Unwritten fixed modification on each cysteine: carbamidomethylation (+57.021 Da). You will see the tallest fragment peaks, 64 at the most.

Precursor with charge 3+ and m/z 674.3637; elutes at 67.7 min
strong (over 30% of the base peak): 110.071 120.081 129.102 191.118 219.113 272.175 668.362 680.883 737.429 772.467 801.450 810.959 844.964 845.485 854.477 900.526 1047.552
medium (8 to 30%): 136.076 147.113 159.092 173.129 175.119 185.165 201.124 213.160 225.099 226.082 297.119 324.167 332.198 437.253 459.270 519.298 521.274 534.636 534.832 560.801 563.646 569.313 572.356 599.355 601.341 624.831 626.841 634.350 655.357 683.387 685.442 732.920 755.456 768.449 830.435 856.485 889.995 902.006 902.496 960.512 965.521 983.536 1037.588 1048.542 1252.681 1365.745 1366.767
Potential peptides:
1. QNASFLYETVLPVVERR, probability 99%
Mods: none | Molecular formula: C91H145N25O27 | Error: -2.4 ppm | Share of listed intensity explained: 28% | Protein: Exocyst complex component 8 (Exoc8, Q6PGF7) | Location: 667-683 | Species: Mus musculus | Order not fixed by the main ion series: Q1-N2, T9-L11, P12-R16
Assignments:
120.081  imm. F
136.076  imm. Y
175.119  y1
225.099  b2-H2O
226.082  b2-NH3
297.119  b3-NH3
534.832  y9^2
599.355  y10^2
668.362  parent-H2O^3
680.883  y11^2
737.429  y12^2
755.456  y6
810.959  y13^2
854.477  y14^2
889.995  y15^2

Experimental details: Organisms in this study: Homo sapiens and Mus musculus. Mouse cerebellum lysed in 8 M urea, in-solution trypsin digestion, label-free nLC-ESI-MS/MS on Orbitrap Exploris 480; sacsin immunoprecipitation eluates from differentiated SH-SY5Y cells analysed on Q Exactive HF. Sample conditions: strain: C57BL/6; material: cerebellum; genotype: Sacs knockout; extract: whole tissue lysate (8 M urea); method: Orbitrap Exploris 480. The digestion used trypsin. Fragmentation method: HCD.